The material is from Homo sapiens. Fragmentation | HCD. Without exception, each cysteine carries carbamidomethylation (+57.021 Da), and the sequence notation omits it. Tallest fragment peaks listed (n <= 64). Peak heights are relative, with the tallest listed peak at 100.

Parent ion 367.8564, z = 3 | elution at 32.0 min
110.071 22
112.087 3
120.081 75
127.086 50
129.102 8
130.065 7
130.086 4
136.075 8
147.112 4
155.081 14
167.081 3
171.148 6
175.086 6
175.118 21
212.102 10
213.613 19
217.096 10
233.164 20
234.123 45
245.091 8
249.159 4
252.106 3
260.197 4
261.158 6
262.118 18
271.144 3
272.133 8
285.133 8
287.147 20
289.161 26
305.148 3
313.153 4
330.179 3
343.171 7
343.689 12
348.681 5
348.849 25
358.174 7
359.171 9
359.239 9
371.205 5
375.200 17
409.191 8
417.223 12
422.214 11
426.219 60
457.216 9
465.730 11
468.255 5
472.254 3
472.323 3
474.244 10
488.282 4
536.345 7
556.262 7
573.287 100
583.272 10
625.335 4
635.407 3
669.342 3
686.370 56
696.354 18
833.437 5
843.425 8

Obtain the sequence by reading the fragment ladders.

From precursor m/z 367.8564 and charge 3+, the neutral mass comes to 1100.547 Da.

In the y series, reading runs from the C-terminus and begins at water plus a proton (19.018):
y1 175.118: +156.100 = R
y2 289.161: +114.043 = N
y3 426.219: +137.058 = H
y4 573.287: +147.068 = F
y5 686.370: +113.083 = L/I
y6 833.437: +147.067 = F
Delta (MH+ - last y): 268.12 = possibly H + M

So far the sequence reads {268.12}FLFHNR, with masses in place of the unread parts. Any L could be I.

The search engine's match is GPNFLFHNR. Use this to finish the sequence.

GPN accounts for the 268.12 gap (calc. 268.117).
Total: 1100.552 Da calculated, 1100.547 Da from the precursor.

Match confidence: 0.99
Fragment assignments:
ion	m/z
imm. H	110.071
imm. R-NH3	112.087
imm. F	120.081
a2	127.086
b2	155.081
y1	175.118
int PN	212.102
y3^2	213.613
int FL-CO	233.164
int NF-CO	234.123
int HN	252.106
int FL	261.158
int NF	262.118
y2-NH3	272.133
int FH	285.133
y4^2	287.147
y2	289.161
y5^2	343.689
y8^3	348.849
int PNF	359.171
int NFL	375.200
y3-NH3	409.191
y6^2	417.223
y3	426.219
y7-NH3^2	465.730
int PNFL	472.254
y7^2	474.244
y4-NH3	556.262
y4	573.287
y5-NH3	669.342
y5	686.370
y6	833.437